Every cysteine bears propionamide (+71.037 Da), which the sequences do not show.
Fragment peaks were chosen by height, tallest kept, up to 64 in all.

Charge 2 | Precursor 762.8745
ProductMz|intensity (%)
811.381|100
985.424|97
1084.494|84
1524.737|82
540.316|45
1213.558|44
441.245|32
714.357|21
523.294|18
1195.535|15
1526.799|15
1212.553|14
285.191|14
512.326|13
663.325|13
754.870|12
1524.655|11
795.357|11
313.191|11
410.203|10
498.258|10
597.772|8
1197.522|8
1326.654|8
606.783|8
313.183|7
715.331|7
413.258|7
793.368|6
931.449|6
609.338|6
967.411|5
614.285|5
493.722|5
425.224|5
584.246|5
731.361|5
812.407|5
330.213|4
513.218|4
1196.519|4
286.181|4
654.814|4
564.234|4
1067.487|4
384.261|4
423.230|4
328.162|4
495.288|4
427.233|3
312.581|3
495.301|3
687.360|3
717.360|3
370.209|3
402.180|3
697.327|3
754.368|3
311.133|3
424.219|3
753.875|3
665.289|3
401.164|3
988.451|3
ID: AGALQVCPTDSYTK
Est. probability: 0.90
Formula: C65H105N17O23S; Monoisotopic mass: 1523.7290 Da; Mass error: +3.6 ppm; Source protein: Talin-2 (TLN2, Q9Y4G6); Residues: 1935-1948; Precursor neutral mass: 1523.734 Da
Fragment assignments: 285.191 a4, 313.191 b4, 370.209 int(GALQ), 401.164 int(PTDS), 402.180 int(QVC), 423.230 b5-H2O, 424.219 b5-NH3, 441.245 b5, 498.258 y4, 523.294 b6-NH3, 540.316 b6, 597.772 y10-H2O 2+, 606.783 y10 2+, 654.814 y11-NH3 2+, 663.325 y11 2+, 697.327 b7-NH3, 714.357 b7, 753.875 parent-H2O 2+, 754.368 parent-NH3 2+, 793.368 y7-H2O, 811.381 y7, 967.411 y8-H2O, 985.424 y8, 1067.487 y9-NH3, 1084.494 y9, 1195.535 y10-NH3, 1212.553 y10, 1524.737 parent

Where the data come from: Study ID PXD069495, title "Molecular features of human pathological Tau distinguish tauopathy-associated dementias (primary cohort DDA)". Species of origin: Homo sapiens. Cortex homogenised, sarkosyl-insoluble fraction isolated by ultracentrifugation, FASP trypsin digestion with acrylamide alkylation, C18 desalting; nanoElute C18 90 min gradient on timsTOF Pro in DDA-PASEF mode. Sample details: material: cerebral cortex; clinical group: chronic traumatic encephalopathy; extract: sarkosyl-insoluble fraction. The protein sample was treated with trypsin for digestion. Instrument = timsTOF Pro.